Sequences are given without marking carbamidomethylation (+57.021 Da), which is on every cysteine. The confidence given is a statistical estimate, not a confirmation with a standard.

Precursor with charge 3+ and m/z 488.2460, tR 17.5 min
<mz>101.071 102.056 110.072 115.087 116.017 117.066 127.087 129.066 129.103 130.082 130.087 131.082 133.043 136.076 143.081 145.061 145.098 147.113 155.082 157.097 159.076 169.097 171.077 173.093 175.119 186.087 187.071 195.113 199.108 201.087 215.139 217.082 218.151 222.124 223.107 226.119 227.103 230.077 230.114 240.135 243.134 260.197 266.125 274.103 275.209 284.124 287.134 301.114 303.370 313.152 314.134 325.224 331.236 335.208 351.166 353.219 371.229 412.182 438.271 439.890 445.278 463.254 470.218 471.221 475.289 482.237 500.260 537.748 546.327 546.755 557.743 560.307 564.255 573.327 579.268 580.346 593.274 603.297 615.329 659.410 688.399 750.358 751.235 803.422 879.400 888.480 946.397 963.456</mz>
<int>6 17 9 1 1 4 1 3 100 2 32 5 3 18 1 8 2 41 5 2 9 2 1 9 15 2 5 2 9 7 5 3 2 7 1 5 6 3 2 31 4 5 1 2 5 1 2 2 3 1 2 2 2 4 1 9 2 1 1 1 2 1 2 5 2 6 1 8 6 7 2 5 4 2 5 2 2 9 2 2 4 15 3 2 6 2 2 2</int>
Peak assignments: 102.056 a1; 129.103 y1-18; 130.087 y1-17; 133.043 imm C(cam); 147.113 y1; 240.135 b2-18; 260.197 y2; 301.114 int(DNA); 331.236 y3; 353.219 b3-18; 371.229 b3; 445.278 y4; 482.237 y8^2; 537.748 y9-18^2; 546.755 y9^2; 557.743 b9-18^2; 560.307 y5; 593.274 b10-18^2; 603.297 y10^2; 688.399 y6; 803.422 y7; 963.456 y8
Leading candidate: EKIECDKDNAIK, probability 0.99
Monoisotopic mass: 1461.7133 Da | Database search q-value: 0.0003 | Observed mass: 1461.716 Da | Stretches of unproven order: E1-K2

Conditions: Sample: Macrostomum lignano. Conditions of this sample: strain: DV1; material: tail tissue; extract: deglycosylated. Peptides were produced with trypsin as the protease. The instrument was Q Exactive, and the fragmentation method was HCD.